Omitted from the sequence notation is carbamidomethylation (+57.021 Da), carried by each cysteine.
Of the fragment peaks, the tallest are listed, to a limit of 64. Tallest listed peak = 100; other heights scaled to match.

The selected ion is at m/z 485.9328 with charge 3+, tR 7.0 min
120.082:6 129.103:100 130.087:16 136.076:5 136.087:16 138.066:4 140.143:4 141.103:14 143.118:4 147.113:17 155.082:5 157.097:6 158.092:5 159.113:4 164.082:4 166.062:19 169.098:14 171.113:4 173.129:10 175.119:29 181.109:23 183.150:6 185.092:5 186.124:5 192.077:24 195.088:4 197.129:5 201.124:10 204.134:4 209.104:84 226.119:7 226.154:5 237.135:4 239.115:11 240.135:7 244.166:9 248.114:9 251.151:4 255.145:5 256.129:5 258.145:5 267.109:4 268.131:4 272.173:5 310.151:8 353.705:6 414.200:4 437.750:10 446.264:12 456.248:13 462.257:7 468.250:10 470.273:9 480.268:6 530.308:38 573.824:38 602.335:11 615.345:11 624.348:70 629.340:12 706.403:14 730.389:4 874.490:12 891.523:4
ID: AHTSPAPAPRPTPR
Assignment confidence: 0.99
Modified residues: none
Elemental formula: C63H102N22O18
Monoisotopic mass: 1454.7742 Da
Precursor mass error: +1.6 ppm
Protein match: Arf-GAP with Rho-GAP domain, ANK repeat and PH domain-containing protein 1 (ARAP1, Q96P48)
Observed mass: 1454.777 Da
Stretches of unproven order: P5-A6, P7-R10, P11-T12
Labelled peaks: 141.10 = int(PA-CO), 157.10 = int(SP-CO), 158.09 = y1-NH3, 169.10 = int(PA), 175.12 = y1, 181.11 = a2, 185.09 = int(SP), 209.10 = b2, 239.12 = int(HT), 240.14 = int(APA), 255.15 = y2-NH3, 256.13 = int(SPA), 272.17 = y2, 310.15 = b3, 353.71 = y6-NH3++, 437.75 = y8-NH3++, 446.26 = y8++, 462.26 = y13+++, 470.27 = y4, 530.31 = y10++, 573.82 = y11++, 615.35 = y12-H2O++, 624.35 = y12++, 706.40 = y6-NH3, 874.49 = y8-NH3, 891.52 = y8

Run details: The specimen is from Homo sapiens. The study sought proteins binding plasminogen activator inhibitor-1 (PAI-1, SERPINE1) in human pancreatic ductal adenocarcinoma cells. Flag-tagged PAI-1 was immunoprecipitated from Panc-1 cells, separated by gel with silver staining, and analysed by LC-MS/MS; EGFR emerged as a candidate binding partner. Experimental condition: strain: Panc-1; material: pancreatic ductal adenocarcinoma cells; treatment: pull-down with bait Flag-PAI-1; extract: anti-Flag immunoprecipitate. enzyme=trypsin. Which instrument and fragmentation? Q Exactive Plus and HCD.